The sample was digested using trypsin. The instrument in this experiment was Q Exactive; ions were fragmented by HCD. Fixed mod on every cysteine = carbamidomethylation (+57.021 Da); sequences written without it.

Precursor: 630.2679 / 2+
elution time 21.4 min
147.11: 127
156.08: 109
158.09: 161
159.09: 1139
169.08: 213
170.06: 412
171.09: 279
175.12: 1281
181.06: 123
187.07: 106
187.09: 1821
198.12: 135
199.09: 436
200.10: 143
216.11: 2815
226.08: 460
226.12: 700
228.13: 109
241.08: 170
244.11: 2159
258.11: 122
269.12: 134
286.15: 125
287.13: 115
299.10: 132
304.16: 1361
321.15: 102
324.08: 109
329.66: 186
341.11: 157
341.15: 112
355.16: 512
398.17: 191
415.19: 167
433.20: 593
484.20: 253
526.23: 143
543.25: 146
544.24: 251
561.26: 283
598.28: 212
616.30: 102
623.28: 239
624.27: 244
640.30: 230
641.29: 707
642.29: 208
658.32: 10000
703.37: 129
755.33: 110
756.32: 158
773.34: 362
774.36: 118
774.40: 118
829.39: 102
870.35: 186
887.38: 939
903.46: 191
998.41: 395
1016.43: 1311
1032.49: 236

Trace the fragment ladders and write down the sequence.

Converting the precursor at m/z 630.2679 (2+) to neutral mass gives 1258.521 Da.

y ladder, starting at 19.018 for water plus a proton, read from the C-terminus:
y1 175.12: +156.10 = R
y2 304.16: +129.04 = E
y3 433.20: +129.04 = E
y4 561.26: +128.06 = Q
y5 658.32: +97.06 = P
y6 773.34: +115.02 = D
y7 887.38: +114.04 = N
y8 1016.43: +129.05 = E
Step from the final y ion to the whole peptide (MH+): 243.10 = possibly D + Q, or E + N, or G + W

Partial sequence: (243.10 Da)ENDPQEER.

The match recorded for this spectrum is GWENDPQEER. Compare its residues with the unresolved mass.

243.10: GW, 243.101 by calculation
The peptide's calculated mass is 1258.521 Da.

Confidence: secure, 99%
Matched peaks:
| m/z | ion |
|---|---|
| 158.09 | y1-NH3+ |
| 159.09 | imm W |
| 175.12 | y1+ |
| 198.12 | int PQ-CO |
| 216.11 | a2+ |
| 226.12 | int PQ |
| 244.11 | b2+ |
| 258.11 | int QE |
| 286.15 | y2-H2O+ |
| 287.13 | y2-NH3+ |
| 304.16 | y2+ |
| 321.15 | y5-NH3++ |
| 329.66 | y5++ |
| 341.15 | int DPQ |
| 355.16 | int PQE |
| 415.19 | y3-H2O+ |
| 433.20 | y3+ |
| 484.20 | int PQEE |
| 543.25 | y4-H2O+ |
| 544.24 | y4-NH3+ |
| 561.26 | y4+ |
| 640.30 | y5-H2O+ |
| 641.29 | y5-NH3+ |
| 658.32 | y5+ |
| 755.33 | y6-H2O+ |
| 756.32 | y6-NH3+ |
| 773.34 | y6+ |
| 870.35 | y7-NH3+ |
| 887.38 | y7+ |
| 998.41 | y8-H2O+ |
| 1016.43 | y8+ |